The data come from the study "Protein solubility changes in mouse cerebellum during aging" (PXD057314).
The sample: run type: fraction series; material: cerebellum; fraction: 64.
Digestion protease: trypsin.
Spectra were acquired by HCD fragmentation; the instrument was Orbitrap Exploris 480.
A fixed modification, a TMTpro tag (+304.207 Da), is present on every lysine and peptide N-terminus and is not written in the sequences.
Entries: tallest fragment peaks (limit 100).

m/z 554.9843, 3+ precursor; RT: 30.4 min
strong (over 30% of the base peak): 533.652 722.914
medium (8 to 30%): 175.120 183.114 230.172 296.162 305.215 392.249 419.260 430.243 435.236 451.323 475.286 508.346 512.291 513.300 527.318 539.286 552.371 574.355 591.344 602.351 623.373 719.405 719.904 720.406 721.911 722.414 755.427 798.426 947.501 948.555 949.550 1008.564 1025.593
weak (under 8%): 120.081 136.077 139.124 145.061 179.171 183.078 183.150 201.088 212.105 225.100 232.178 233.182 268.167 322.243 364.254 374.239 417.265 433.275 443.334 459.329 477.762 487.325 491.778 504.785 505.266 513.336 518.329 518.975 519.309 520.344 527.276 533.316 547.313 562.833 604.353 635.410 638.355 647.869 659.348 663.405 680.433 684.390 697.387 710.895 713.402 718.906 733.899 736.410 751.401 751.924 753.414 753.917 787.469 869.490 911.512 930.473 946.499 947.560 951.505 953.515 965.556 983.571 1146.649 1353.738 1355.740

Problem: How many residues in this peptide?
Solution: 12 residues long.

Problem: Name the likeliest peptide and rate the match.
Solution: SM(+15.99)VPLTQRPGTR
P(correct): 0.98
Not ruled out: none found

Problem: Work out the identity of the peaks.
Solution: [(175.120, "y1"), (305.215, "cleaved tag"), (364.254, "a1"), (392.249, "b1"), (430.243, "y4"), (475.286, "b2-CH4SO"), (504.785, "y9-NH3++"), (513.300, "y9++"), (533.652, "precursor-CH4SO+++"), (539.286, "b2"), (562.833, "y10++"), (574.355, "b3-CH4SO"), (638.355, "b3"), (736.410, "b11-NH3++"), (798.426, "y7-NH3"), (911.512, "y8-NH3"), (949.550, "b6"), (1008.564, "y9-NH3"), (1025.593, "y9")]

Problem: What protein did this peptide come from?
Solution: EKC/KEOPS complex subunit Lage3 (Lage3, Q9CR70), residues 53 to 64.

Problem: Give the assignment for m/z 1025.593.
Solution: The ion at m/z 1025.593 is y9, corresponding to the last 9 residues (PLTQRPGTR), charge 1+.

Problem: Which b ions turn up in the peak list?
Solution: b1, b2, b3 and b6.

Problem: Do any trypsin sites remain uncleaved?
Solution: No site was missed.